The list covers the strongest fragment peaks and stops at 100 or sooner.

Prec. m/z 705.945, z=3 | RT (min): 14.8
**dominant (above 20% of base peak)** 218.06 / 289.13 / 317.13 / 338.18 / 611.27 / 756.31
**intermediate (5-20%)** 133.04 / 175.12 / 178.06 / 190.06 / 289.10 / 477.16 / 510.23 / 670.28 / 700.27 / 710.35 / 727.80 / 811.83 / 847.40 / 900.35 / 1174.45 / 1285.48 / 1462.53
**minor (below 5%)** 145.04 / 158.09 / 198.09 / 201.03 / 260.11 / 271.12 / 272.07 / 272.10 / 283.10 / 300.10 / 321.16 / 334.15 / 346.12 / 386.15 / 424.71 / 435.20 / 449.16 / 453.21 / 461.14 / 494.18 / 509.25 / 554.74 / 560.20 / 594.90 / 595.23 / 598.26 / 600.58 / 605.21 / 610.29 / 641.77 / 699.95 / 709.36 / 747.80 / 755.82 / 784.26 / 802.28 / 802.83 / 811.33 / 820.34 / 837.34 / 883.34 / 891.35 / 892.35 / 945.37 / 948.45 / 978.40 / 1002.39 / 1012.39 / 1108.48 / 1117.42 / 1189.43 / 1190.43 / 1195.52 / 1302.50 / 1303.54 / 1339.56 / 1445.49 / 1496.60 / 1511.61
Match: C(cam)GVC(cam)QGDGSSC(cam)THVTGN(deam)YR, 0.99
Formula: C81H126N28O33S3
Calculated monoisotopic mass: 2114.8204 Da
Share of listed intensity explained: 84%
Source protein: ADAMTS-like protein 2 (Adamtsl2, Q7TSK7)
Position in protein: 203-221
Precursor neutral mass: 2114.813 Da
Stretches of unproven order: none
Labelled peaks:
ion	m/z
a1	133.04
y1-NH3	158.09
y1	175.12
a2	190.06
b2	218.06
int(VC(cam))	260.11
int(C(cam)Q)	289.10
a3	289.13
b3	317.13
y2-NH3	321.16
y2	338.18
int(C(cam)QG)	346.12
y3-H2O	435.20
a4	449.16
y3	453.21
int(C(cam)QGD)	461.14
b4	477.16
y4	510.23
y9^2	554.74
y10^2	598.26
y16^3	600.58
b5	605.21
y5	611.27
y11^2	641.77
y12^2	670.28
parent-H2O^3	699.95
parent-NH3^3	700.27
y6	710.35
y13^2	727.80
y14^2	756.31
y15-H2O^2	811.33
y15-NH3^2	811.83
y15^2	820.34
y7	847.40
y16-H2O^2	891.35
y16^2	900.35
y8	948.45
y18^2	978.40
y9	1108.48
y10	1195.52
y12	1339.56
y14	1511.61

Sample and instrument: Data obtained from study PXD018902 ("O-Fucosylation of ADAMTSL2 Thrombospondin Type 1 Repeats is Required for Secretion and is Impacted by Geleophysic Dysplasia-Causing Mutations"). The specimen is from Mus musculus. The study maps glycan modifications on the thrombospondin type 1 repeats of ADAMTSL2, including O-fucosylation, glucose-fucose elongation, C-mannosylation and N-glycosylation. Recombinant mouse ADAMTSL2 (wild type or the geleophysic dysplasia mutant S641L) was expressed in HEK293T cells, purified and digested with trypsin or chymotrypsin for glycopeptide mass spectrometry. Experimental condition: strain: HEK293T (expression host); material: purified recombinant ADAMTSL2-Myc-6xHis protein. Digestion: trypsin. These are HCD spectra acquired on Q Exactive.